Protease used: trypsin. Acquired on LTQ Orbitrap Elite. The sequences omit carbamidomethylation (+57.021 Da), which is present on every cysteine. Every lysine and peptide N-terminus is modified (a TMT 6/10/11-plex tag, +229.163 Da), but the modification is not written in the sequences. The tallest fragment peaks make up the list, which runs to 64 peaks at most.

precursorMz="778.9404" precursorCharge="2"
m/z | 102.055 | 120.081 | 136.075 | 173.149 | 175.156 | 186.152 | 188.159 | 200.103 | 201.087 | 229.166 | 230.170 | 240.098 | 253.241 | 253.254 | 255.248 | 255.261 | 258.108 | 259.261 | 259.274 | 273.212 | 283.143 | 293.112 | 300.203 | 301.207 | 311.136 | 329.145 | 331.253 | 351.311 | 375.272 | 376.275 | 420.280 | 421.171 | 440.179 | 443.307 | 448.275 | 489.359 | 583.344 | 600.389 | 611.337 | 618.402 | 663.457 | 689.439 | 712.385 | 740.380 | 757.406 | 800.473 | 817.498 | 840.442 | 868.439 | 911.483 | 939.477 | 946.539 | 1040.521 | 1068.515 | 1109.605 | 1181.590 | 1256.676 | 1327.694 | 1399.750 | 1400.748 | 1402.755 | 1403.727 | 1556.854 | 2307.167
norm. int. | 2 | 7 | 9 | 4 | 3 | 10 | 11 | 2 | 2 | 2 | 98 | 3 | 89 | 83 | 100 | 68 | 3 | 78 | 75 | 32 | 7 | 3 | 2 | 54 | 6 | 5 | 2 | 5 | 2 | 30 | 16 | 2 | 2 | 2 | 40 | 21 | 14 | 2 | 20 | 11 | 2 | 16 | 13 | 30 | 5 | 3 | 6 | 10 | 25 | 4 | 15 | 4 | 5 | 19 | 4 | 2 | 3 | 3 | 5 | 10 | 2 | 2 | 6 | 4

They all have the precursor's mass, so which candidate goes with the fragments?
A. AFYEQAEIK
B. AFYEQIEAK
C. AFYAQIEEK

A, which is AFYEQAEIK. b and y ions with a match: 15 for A, 12 for B and 8 for C.

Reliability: 0.99
What each peak is: y1+ at 376.28; y2+ at 489.36; y3+ at 618.40; y4+ at 689.44; y5+ at 817.50; y6+ at 946.54; y7+ at 1109.61; y8+ at 1256.68; b1+ at 301.21; b2+ at 448.28; b3+ at 611.34; b4+ at 740.38; b5+ at 868.44; b6+ at 939.48; b7+ at 1068.52; y3-H2O+ at 600.39; y5-NH3+ at 800.47; a1+ at 273.21; a2+ at 420.28; a3+ at 583.34; a4+ at 712.39; a5+ at 840.44; a6+ at 911.48; a7+ at 1040.52; internal-EQA-H2O at 311.14; internal-EQA at 329.15; internal-YEQ at 421.17; internal-FYE at 440.18; Imm-E at 102.06; Imm-F at 120.08; Imm-Y at 136.08; intact tag at 230.17